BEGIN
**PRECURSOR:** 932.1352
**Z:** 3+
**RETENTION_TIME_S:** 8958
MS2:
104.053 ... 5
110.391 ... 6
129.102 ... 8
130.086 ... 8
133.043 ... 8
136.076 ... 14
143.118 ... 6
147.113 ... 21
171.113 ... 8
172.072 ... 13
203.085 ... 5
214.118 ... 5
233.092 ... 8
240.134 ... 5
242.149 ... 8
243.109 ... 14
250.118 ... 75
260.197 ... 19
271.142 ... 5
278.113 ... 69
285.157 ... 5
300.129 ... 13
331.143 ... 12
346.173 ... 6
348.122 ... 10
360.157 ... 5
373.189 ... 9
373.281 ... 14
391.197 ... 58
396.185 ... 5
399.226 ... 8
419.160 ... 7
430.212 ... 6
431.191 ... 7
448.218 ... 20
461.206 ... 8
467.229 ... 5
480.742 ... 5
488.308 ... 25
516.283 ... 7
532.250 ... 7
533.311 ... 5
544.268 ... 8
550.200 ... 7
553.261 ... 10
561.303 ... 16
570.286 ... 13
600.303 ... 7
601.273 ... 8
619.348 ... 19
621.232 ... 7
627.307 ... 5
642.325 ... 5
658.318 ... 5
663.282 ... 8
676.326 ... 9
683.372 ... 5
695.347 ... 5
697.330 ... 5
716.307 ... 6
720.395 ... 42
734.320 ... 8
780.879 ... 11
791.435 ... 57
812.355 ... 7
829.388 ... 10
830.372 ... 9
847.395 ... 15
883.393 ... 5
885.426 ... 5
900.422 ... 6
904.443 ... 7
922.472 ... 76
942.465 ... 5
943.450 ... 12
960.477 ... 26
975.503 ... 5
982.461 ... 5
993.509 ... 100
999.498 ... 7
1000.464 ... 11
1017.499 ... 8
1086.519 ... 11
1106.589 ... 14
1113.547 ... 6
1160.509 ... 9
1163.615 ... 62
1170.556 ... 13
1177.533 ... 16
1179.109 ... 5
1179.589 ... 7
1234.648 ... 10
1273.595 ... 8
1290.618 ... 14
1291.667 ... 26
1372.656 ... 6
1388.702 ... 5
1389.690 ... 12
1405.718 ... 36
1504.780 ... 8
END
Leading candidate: NYIGLDGNIGC(cam)LVNGAGLAMATMDIIK (high, 99%)
Formula: C120H200N32O38S3; Calculated mass: 2793.3863 Da; Precursor error: -0.9 ppm; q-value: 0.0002; Protein: Succinate--CoA ligase [ADP-forming] subunit beta, mitochondrial (SUCLA2, Q9P2R7); Residues: 310-336; Organism: Homo sapiens; Termini: one end was not made by the enzyme; Order taken from the database: N1-Y2, G7-N8
Fragment matches: 104.05 immonium M, 129.10 y1-H2O, 130.09 y1-NH3, 133.04 immonium C(cam), 136.08 immonium Y, 143.12 int IG-CO, 147.11 y1, 171.11 int IG, 172.07 int GN, 203.09 int AM, 214.12 int VN, 242.15 int AGL, 243.11 int NGA, 250.12 a2, 260.20 y2, 271.14 int VNG, 278.11 b2, 285.16 int GNI, 300.13 int NGAG, 331.14 int IGC(cam), 348.12 int TMD, 360.16 int MDI, 373.19 b3-H2O, 373.28 y3, 391.20 b3, 399.23 int IGLD, 419.16 int ATMD, 430.21 b4-H2O, 431.19 b4-NH3, 448.22 b4, 461.21 int TMDI, 488.31 y4, 533.31 a5, 561.30 b5, 619.35 y5, 658.32 b6-H2O, 676.33 b6, 720.40 y6, 791.44 y7, 829.39 b8-H2O, 830.37 b8-NH3, 847.40 b8, 922.47 y8, 942.47 b9-H2O, 943.45 b9-NH3, 960.48 b9, 975.50 y9-H2O, 993.51 y9, 999.50 b10-H2O, 1000.46 b10-NH3, 1017.50 b10, 1106.59 y10, 1160.51 b11-NH3, 1163.62 y11, 1177.53 b11, 1234.65 y12, 1273.60 b12-NH3, 1290.62 b12, 1291.67 y13, 1372.66 b13-NH3, 1388.70 y14-NH3, 1389.69 b13, 1405.72 y14, 1504.78 y15

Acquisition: The sample analysed here came from Homo sapiens. The sample: material: brain; extract: sarkosyl-insoluble fraction; method: label-free LC-MS/MS, Q Exactive Plus. Peptides were produced with trypsin as the protease. Note that fragmentation was by HCD.